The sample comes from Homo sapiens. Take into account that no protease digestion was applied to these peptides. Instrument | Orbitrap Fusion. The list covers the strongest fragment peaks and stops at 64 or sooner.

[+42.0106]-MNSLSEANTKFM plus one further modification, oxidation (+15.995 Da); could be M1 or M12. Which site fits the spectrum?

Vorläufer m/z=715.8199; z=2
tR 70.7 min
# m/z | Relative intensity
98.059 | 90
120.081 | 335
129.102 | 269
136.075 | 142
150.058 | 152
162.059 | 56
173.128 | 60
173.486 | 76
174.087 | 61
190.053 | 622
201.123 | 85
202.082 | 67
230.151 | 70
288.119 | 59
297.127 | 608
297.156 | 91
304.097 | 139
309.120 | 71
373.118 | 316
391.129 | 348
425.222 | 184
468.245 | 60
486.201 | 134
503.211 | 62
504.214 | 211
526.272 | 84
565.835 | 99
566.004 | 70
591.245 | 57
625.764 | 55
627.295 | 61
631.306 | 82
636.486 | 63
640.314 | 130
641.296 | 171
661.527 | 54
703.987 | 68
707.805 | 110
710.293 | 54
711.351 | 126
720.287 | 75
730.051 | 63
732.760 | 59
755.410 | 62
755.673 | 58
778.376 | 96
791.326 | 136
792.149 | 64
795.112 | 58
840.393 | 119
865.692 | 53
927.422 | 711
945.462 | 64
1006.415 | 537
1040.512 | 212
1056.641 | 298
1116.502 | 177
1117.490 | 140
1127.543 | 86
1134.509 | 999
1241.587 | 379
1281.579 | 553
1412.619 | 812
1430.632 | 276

Modification at M1 explains b1 at 190.053, y8 at 927.422 and b10 at 1134.509; modification at M12 does not. The site is M1, that is, [+42.0106]-M[+15.9949]NSLSEANTKFM.

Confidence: 0.99
Assignments: Imm-F 120.081 | y1 150.058 | a1 162.059 | int SL-CO 173.128 | int NS-CO 174.087 | b1 190.053 | int SL 201.123 | int NS 202.082 | int TK 230.151 | int SEA 288.119 | y2 297.127 | b2 304.097 | b3-H2O 373.118 | b3 391.129 | y3 425.222 | b4-H2O 486.201 | b4 504.214 | y4 526.272 | b5 591.245 | y5 640.314 | b11^2 641.296 | y6 711.351 | b6 720.287 | b7 791.326 | y7 840.393 | y8 927.422 | b9 1006.415 | y9 1040.512 | b10-H2O 1116.502 | b10-NH3 1117.490 | y10 1127.543 | b10 1134.509 | y11 1241.587 | b11 1281.579 | prec 1430.632